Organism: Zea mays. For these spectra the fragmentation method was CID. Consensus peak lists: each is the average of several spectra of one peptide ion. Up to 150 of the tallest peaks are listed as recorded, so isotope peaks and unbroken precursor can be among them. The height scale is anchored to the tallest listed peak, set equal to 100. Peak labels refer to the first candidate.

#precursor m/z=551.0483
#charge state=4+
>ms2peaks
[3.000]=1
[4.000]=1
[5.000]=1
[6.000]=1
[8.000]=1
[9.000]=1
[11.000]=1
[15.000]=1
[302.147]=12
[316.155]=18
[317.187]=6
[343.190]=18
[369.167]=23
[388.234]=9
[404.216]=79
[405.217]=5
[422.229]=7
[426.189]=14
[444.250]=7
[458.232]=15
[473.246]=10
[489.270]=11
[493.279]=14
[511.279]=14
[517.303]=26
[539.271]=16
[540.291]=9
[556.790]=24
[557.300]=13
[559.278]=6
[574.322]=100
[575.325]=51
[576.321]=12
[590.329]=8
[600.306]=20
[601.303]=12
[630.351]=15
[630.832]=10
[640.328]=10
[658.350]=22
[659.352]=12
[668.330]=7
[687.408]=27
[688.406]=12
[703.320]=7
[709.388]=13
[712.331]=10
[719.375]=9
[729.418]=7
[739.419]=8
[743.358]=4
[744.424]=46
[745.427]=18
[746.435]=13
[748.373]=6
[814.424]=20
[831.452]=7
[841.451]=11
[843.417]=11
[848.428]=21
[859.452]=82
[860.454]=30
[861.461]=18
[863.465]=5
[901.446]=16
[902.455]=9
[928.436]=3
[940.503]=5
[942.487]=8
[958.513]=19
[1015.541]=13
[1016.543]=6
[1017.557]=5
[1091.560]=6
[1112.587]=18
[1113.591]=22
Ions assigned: [(317.187, "y3"), (404.216, "y4"), (517.303, "y5"), (574.322, "y6"), (687.408, "y7"), (744.424, "y8"), (859.452, "y9"), (958.513, "y10"), (1015.541, "y11"), (1112.587, "y12"), (556.790, "y12^2"), (343.190, "b4"), (511.279, "b6"), (658.350, "b7"), (814.424, "b9"), (942.487, "b10"), (557.300, "y6-NH3"), (841.451, "y9-H2O"), (940.503, "y10-H2O"), (422.229, "b5-H2O"), (493.279, "b6-H2O"), (640.328, "b7-H2O"), (739.419, "b8-H2O"), (630.351, "a7"), (302.147, "internal FPG"), (316.155, "internal PAF"), (369.167, "internal PGVN[Deamidated]"), (426.189, "internal PGVN[Deamidated]G"), (539.271, "internal PGVN[Deamidated]GL"), (600.306, "internal PAFVGQ"), (405.217, "y4 iso1"), (575.325, "y6 iso1"), (576.321, "y6 iso2"), (601.303, "internal PAFVGQ iso1"), (659.352, "b7 iso1"), (688.406, "y7 iso1"), (745.427, "y8 iso1"), (746.435, "y8 iso2"), (860.454, "y9 iso1"), (861.461, "y9 iso2"), (1016.543, "y11 iso1"), (1017.557, "y11 iso2"), (1113.591, "y12 iso1")]
Putative peptide: AAVTPAFVGQFPGVN[Deamidated]GLGISAAR
Estimated confidence: very high
Modifications: deamidation on N15 | Monoisotopic mass: 2200.1641 Da | Bonds covered: 15 of 22 | Residues whose order the peaks leave open: A1-T4, P5-A6, V8-G9, A21-R23